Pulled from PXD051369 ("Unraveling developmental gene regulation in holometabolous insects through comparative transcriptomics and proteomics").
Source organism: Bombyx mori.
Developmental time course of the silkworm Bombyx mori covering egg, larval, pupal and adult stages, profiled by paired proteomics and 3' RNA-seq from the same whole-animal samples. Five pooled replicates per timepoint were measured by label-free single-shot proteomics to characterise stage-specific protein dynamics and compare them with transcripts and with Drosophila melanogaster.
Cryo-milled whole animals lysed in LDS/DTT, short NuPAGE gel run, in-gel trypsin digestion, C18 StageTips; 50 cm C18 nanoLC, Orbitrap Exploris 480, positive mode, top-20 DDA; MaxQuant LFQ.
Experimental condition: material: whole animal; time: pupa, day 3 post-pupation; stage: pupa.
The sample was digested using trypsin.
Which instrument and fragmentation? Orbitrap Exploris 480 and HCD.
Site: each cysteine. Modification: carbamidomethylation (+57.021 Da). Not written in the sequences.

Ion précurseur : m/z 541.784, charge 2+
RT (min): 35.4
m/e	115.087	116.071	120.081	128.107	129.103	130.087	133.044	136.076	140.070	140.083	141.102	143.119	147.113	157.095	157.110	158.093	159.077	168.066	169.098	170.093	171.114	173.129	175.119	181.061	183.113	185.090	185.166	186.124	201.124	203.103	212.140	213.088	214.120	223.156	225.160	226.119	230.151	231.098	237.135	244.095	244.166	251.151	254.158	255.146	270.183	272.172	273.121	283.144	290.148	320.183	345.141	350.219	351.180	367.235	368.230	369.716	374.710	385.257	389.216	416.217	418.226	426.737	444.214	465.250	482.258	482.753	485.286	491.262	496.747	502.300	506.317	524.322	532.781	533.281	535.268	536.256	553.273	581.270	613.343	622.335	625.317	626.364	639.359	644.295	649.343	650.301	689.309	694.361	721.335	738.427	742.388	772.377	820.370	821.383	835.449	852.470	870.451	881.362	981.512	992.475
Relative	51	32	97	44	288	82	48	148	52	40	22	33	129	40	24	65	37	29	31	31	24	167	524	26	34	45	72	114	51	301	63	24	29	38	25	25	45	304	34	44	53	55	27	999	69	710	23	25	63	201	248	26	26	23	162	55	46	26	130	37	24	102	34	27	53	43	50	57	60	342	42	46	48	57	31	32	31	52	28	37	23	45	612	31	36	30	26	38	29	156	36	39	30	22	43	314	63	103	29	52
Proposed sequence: TENVHLVDR (prob. 0.99)
Mods: none
Molecular formula: C45H75N15O16
Matched intensity: 48%
Bond coverage: 8 of 8
Fragment ions: 175.119 = y1 | 290.148 = y2 | 389.216 = y3 | 502.300 = y4 | 639.359 = y5 | 320.183 = y5 2+ | 738.427 = y6 | 369.716 = y6 2+ | 852.470 = y7 | 426.737 = y7 2+ | 981.512 = y8 | 491.262 = y8 2+ | 231.098 = b2 | 345.141 = b3 | 444.214 = b4 | 581.270 = b5 | 694.361 = b6 | 157.110 = y1-H2O | 158.093 = y1-NH3 | 273.121 = y2-NH3 | 622.335 = y5-NH3 | 835.449 = y7-NH3 | 418.226 = y7-NH3 2+ | 482.258 = y8-H2O 2+ | 482.753 = y8-NH3 2+ | 213.088 = b2-H2O | 203.103 = a2 | 416.217 = a4 | 553.273 = a5 | 532.781 = precursor-H2O 2+ | 186.124 = int NV-CO | 214.120 = int NV | 223.156 = int HL-CO | 237.135 = int VH | 244.095 = int EN | 251.151 = int HL | 350.219 = int VHL | 351.180 = int NVH | 465.250 = int HLVD | 533.281 = precursor-H2O 2+ isotope